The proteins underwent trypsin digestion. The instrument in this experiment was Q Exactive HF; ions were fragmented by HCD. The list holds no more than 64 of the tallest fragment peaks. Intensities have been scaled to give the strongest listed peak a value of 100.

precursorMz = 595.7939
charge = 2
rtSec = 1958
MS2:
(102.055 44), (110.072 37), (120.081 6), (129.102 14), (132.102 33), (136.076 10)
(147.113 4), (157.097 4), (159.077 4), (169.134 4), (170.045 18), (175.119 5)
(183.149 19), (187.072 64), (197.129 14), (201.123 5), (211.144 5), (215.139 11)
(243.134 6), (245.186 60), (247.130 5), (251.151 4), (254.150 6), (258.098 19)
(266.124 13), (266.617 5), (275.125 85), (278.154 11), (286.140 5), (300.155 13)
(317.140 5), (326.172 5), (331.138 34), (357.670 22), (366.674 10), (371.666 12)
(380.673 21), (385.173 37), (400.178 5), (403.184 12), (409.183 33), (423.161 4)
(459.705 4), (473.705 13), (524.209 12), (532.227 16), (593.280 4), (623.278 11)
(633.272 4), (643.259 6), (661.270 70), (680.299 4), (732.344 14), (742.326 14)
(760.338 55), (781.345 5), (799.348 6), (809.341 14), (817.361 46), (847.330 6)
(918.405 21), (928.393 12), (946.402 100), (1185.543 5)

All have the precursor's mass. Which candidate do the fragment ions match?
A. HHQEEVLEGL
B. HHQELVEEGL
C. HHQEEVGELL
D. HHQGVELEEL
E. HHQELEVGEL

Choose C, HHQEEVGELL. Matched fragment ions of the b and y series: 8 for A, 4 for B, 13 for C, 3 for D and 4 for E.

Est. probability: 0.99
Fragment ions: {"946.402": "b8", "275.125": "b2", "661.270": "b5", "187.072": "int(GE)", "245.186": "y2", "760.338": "b6", "817.361": "b7", "102.055": "immonium E", "110.072": "immonium H", "385.173": "b3-H2O", "331.138": "b5 2+", "132.102": "y1", "409.183": "b7 2+", "918.405": "a8", "380.673": "b6 2+", "532.227": "b4", "129.102": "int(VG-CO)", "742.326": "b6-H2O", "732.344": "a6", "300.155": "int(GEL)", "473.705": "b8 2+", "266.124": "int(HQ)", "928.393": "b8-H2O", "403.184": "b3", "524.209": "int(HQEE)", "371.666": "b6-H2O 2+", "215.139": "int(EL-CO)", "243.134": "int(EL)", "643.259": "b5-H2O", "799.348": "b7-H2O", "400.178": "b7-H2O 2+", "247.130": "a2", "286.140": "int(EVG)", "633.272": "a5", "159.077": "int(GE-CO)", "157.097": "int(VG)"}